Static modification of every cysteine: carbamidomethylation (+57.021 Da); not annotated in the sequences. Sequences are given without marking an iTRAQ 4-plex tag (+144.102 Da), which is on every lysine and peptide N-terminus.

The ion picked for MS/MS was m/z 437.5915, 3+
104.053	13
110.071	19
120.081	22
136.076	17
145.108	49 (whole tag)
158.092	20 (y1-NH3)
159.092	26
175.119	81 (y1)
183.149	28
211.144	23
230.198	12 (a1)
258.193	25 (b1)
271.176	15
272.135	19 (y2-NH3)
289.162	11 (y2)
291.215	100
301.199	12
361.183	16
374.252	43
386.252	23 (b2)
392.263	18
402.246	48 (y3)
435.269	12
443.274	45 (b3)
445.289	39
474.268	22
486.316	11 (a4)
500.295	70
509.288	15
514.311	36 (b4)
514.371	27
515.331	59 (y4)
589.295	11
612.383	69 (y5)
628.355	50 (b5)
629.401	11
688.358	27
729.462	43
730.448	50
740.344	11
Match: IQGANAPLINR [99%]
Molecular formula: C54[13C]3H99N18[15N]O16 | Error: -4.7 ppm | Matched intensity: 45% | Backbone bonds with an ion: 10 of 10 | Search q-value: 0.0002 | Taxon: Mus musculus | Precursor neutral mass: 1309.753 Da

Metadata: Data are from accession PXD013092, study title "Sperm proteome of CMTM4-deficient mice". This one is from Mus musculus. Sample details: material: sperm; itraq mix: Cmtm4 knockout and wild type. Digestion protease: trypsin. Run on Q Exactive.